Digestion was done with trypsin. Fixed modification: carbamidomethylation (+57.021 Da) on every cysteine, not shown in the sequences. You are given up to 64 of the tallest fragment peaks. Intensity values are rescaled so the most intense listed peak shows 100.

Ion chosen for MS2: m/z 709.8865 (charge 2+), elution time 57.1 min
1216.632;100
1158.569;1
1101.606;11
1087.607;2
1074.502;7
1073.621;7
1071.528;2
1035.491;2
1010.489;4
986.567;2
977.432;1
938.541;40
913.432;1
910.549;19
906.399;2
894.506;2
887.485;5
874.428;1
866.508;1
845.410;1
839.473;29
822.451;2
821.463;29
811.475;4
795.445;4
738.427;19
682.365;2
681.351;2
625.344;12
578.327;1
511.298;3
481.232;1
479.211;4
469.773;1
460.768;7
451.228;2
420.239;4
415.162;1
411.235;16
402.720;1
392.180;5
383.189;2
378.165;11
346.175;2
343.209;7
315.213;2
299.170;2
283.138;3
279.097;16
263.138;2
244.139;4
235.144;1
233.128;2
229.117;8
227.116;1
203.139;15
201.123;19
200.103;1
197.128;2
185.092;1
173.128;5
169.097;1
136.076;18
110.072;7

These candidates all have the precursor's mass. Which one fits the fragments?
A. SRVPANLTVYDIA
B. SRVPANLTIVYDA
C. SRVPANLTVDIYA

A = SRVPANLTVYDIA.

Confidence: 0.99
Peak labels: Imm-Y 136.08; int. PA 169.10; int. TV-CO 173.13; int. VP 197.13; int. TV 201.12; y2 203.14; b2-NH3 227.12; int. DI 229.12; int. VY-CO 235.14; b2 244.14; int. VY 263.14; int. YD 279.10; int. PAN 283.14; int. ANL 299.17; a3 315.21; b3 343.21; int. VYD 378.17; int. YDI 392.18; b8-H2O²⁺ 411.24; b8²⁺ 420.24; b9-H2O²⁺ 460.77; b9²⁺ 469.77; int. TVYD 479.21; y4 481.23; b5 511.30; b6 625.34; y6 681.35; b7 738.43; a8 811.48; b8-H2O 821.46; b8-NH3 822.45; b8 839.47; a9 910.55; b9 938.54; b10 1101.61; b11 1216.63